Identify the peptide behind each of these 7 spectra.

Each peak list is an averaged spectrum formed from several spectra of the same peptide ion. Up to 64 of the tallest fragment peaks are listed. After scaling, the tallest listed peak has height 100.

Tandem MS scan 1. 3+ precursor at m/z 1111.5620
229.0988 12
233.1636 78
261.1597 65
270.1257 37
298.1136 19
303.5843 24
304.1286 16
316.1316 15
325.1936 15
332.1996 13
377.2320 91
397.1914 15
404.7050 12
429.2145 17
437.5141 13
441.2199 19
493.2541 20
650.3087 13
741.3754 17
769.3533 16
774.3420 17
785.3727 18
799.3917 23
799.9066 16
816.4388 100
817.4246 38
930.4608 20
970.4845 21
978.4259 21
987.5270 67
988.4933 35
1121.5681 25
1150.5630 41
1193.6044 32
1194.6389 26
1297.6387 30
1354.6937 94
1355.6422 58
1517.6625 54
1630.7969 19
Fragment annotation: y3 +PEK[Label:2H(4)] (377.2320) | y7 (816.4388) | y8 +N (930.4608) | y9 +G (987.5270) | y10 +Y (1150.5630) | y11 +F (1297.6387) | y12 +G (1354.6937) | y14 +LY (1630.7969) | b2 +FI (261.1597) | b3 +A (332.1996) | b11 (1193.6044) | y7-NH3 (799.3917) | y9-NH3 (970.4845) | b25-H2O²⁺ (1355.6422) | a2 (233.1636)
ID: FIASYGTSYK[Label:2H(4)]APNLGQLYGFYGNPNLDPEK[Label:2H(4)] [strong]
Protein match: Vitamin B12 transporter BtuB (btuB, P06129)

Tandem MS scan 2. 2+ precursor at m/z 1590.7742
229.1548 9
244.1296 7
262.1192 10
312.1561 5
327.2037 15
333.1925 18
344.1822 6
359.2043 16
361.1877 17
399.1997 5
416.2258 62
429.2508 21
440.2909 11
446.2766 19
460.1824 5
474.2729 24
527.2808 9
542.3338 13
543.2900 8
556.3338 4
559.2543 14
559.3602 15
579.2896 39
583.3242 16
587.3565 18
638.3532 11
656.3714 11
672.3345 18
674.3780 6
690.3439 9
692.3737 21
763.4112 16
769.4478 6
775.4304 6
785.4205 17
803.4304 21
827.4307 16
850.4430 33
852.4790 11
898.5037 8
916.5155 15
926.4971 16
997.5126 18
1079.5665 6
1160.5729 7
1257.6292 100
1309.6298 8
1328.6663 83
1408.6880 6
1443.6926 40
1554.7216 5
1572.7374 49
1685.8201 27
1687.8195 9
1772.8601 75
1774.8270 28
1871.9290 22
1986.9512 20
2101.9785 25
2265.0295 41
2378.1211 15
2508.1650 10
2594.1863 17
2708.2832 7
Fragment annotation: y3 +PSR (359.2043) | y4 +G (416.2258) | y5 +Y (579.2896) | y6 +L (692.3737) | y7 +A (763.4112) | y8 +S (850.4430) | y9 +F (997.5126) | y10 +Y (1160.5729) | y11 +P (1257.6292) | y12 +A (1328.6663) | y13 +D (1443.6926) | y14 +E (1572.7374) | y15 +L (1685.8201) | y16 +S (1772.8601) | y17 +V (1871.9290) | y18 +D (1986.9512) | y19 +D (2101.9785) | y20 +Y (2265.0295) | y21 +I (2378.1211) | y23 +SE (2594.1863) | b3 +FGG (262.1192) | b4 +V (361.1877) | b5 +L (474.2729) | b6 +L (587.3565) | b8 +SE (803.4304) | b9 +I (916.5155) | b12 +YDD (1309.6298) | y4-NH3 (399.1997) | y14-H2O (1554.7216) | b7-H2O (656.3714) | b8-H2O (785.4205) | b9-H2O (898.5037) | a4 (333.1925) | a5 (446.2766) | a6 (559.3602) | a8 (775.4304) | int(GGVL) (327.2037)
ID: FGGVLLSEIYDDVSLEDAPYFSALYGPSR [very strong]
Protein match: Chromosome partition protein MukB (mukB, P22523)

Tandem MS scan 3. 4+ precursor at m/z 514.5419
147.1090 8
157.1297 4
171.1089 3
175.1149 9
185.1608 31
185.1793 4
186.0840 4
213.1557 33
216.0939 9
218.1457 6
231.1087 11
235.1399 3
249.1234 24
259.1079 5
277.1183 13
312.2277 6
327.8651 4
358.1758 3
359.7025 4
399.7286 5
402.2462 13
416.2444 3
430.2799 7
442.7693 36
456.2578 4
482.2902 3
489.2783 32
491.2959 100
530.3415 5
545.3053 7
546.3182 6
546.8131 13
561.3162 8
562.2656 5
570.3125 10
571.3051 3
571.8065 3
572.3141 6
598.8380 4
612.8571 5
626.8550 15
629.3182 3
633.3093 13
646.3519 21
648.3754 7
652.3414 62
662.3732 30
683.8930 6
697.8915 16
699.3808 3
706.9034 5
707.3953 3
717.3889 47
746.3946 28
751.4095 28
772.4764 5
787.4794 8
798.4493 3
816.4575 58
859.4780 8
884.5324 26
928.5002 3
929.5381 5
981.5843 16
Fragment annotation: y4 (402.2462) | y5 +K (530.3415) | y8 +GSL (787.4794) | y9 +P (884.5324) | y9²⁺ (442.7693) | y10 +P (981.5843) | y10²⁺ (491.2959) | y10³⁺ (327.8651) | y12²⁺ +SQ (598.8380) | b8 (633.3093) | b9 +L (746.3946) | b10 +L (859.4780) | y10-H2O²⁺ (482.2902) | y11-H2O²⁺ (546.3182) | y11-NH3²⁺ (546.8131) | b11-H2O (928.5002) | int(PAHAAL) (561.3162)
ID: GGAPAHAALLSQPPGSLKGGLR [very strong]
Protein match: Phosphoenolpyruvate carboxylase (ppc, P00864)

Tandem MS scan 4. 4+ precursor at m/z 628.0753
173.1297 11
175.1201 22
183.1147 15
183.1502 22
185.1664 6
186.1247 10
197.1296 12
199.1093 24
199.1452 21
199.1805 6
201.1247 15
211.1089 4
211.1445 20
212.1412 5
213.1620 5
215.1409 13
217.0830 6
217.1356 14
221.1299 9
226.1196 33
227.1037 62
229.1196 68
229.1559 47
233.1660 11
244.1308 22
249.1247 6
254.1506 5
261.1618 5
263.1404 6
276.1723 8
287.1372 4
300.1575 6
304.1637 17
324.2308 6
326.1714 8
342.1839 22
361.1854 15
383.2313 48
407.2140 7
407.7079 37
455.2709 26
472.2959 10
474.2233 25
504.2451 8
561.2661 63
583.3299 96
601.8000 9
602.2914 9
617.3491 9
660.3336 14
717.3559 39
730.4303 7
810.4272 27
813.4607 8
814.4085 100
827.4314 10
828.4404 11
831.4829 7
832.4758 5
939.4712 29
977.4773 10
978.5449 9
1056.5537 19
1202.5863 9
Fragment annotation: y1 +R (175.1201) | y2 +E (304.1637) | y5 +GAE (561.2661) | y6 +V (660.3336) | y7 +G (717.3559) | y8 +P (814.4085) | y8²⁺ (407.7079) | y9 +Y (977.4773) | y12 +PGA (1202.5863) | y12²⁺ (601.8000) | b2 +FK (276.1723) | b3 +M (407.2140) | b5 +PI (617.3491) | b6 +I (730.4303) | b7 +T (831.4829) | b8 +F (978.5449) | y2-NH3 (287.1372) | int(PGA) (226.1196) | int(PGV) (254.1506) | int(PII) (324.2308) | int(MPI) (342.1839) | int(MPII) (455.2709) | y12²⁺ isotope (602.2914) | b7 isotope (832.4758)
ID: FKMPIITFIDTPGAYPGVGAEER [very strong]
Protein match: Acetyl-coenzyme A carboxylase carboxyl transferase subunit alpha (accA, P0ABD5)

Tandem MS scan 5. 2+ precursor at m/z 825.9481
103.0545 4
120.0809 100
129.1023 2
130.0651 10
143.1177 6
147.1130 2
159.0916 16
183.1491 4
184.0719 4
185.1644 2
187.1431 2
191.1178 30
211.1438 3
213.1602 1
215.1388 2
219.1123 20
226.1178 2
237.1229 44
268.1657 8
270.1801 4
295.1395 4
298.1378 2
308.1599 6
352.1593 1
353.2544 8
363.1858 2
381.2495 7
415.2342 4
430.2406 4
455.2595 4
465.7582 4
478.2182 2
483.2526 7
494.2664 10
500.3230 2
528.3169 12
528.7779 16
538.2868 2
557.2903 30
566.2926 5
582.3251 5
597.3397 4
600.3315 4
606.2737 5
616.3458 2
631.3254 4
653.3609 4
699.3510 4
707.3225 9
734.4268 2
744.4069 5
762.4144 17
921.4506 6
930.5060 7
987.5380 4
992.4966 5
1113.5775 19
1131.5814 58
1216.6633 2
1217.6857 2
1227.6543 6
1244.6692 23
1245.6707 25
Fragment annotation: y2 +FA (237.1229) | y3 +A (308.1599) | b4 (415.2342) | b5 +I (528.3169) | b7 +SF (762.4144) | b9 +PA (930.5060) | b12 +GSG (1131.5814) | b13 +L (1244.6692) | y2-H2O (219.1123) | b6-H2O (597.3397) | b7-H2O (744.4069) | b12-H2O (1113.5775) | a5 (500.3230) | a7 (734.4268) | a13 (1216.6633) | int(PI-CO) (183.1491) | int(LV-CO) (185.1644) | int(PI) (211.1438) | int(LV) (213.1602) | int(PAG) (226.1178) | int(PIG) (268.1657) | int(GLV) (270.1801) | int(PIGI) (381.2495) | int(PAGSGL) (483.2526) | immonium F (120.0809) | a13 isotope (1217.6857) | b13 isotope (1245.6707)
ID: FPIGISFPAGSGLVAFA [very strong]
Protein match: Aconitate hydratase B (acnB, P36683)

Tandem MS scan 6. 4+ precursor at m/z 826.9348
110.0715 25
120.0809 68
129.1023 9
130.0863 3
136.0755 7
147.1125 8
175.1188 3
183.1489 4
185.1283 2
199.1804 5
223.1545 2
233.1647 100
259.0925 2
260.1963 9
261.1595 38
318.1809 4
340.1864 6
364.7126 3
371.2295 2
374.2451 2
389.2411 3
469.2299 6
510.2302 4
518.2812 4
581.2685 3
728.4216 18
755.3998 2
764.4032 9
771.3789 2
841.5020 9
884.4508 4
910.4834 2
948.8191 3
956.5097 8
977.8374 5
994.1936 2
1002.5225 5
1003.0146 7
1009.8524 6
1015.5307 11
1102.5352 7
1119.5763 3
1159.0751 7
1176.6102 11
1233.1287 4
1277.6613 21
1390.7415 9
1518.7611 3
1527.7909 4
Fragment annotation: y1 +K (147.1125) | y2 +L (260.1963) | y3 +E (389.2411) | y4 +E (518.2812) | y6 +PL (728.4216) | y6²⁺ (364.7126) | y7 +L (841.5020) | y9 +YD (1119.5763) | y10 +G (1176.6102) | y11 +T (1277.6613) | y12 +L (1390.7415) | y13 +H (1527.7909) | y13²⁺ (764.4032) | y17²⁺ (1002.5225) | y24³⁺ (910.4834) | y25³⁺ +N[Deamidated] (948.8191) | y26³⁺ +S (977.8374) | y27³⁺ +L (1015.5307) | b2 +FI (261.1595) | b3 +L (374.2451) | y1-H2O (129.1023) | y1-NH3 (130.0863) | y3-H2O (371.2295) | y13-H2O²⁺ (755.3998) | a2 (233.1647) | int(EE) (259.0925) | int(PLE) (340.1864) | int(PLEE) (469.2299) | immonium H (110.0715) | immonium F (120.0809) | immonium Y (136.0755) | y17²⁺ isotope (1003.0146)
ID: FILSN[Deamidated]GHASM[Oxidation]LLYSLLHLTGYDLPLEELK [very strong]
Protein match: Transketolase 2 (tktB, P33570)

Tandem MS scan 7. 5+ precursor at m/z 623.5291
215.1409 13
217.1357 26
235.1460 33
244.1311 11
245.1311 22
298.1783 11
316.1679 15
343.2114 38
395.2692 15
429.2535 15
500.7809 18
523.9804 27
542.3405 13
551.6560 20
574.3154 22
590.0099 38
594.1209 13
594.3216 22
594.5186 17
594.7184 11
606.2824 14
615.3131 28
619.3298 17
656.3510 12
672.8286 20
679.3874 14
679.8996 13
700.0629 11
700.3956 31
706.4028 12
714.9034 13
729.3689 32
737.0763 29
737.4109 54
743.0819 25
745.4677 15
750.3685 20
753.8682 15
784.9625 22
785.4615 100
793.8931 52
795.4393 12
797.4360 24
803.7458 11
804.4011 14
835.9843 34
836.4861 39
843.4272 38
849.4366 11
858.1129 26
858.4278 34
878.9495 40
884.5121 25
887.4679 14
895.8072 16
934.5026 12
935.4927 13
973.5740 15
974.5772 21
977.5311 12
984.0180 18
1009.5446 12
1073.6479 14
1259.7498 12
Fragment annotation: y5 (619.3298) | y6 +M (750.3685) | y7 +V (849.4366) | y8 +K (977.5311) | y10²⁺ +HD (615.3131) | y11²⁺ +D (672.8286) | y12²⁺ +L (729.3689) | y13²⁺ +E (793.8931) | y14²⁺ +V (843.4272) | y15²⁺ +A (878.9495) | y16²⁺ +L (935.4927) | y17²⁺ +P (984.0180) | y17³⁺ (656.3510) | y22³⁺ (803.7458) | y23³⁺ +Y (858.1129) | y24³⁺ +I (895.8072) | y27⁵⁺ +PAI (594.1209) | b2 +FP (245.1311) | b3 +A (316.1679) | b4 +I (429.2535) | b5 +I (542.3405) | b11²⁺ (574.3154) | b13²⁺ +PL (679.3874) | b14²⁺ +A (714.9034) | b14-NH3²⁺ (706.4028) | b18-NH3²⁺ (934.5026) | a2 (217.1357) | int(PAII) (395.2692) | y27⁵⁺ isotope (594.3216) | y27⁵⁺ 2nd isotope (594.5186) | y27⁵⁺ 3rd isotope (594.7184) | b13²⁺ isotope (679.8996)
ID: FPAIIYGGKEAPLAVELDHDKVMNMQVK [very strong]

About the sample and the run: This sample is of Escherichia coli origin. The peptide ions were fragmented by HCD.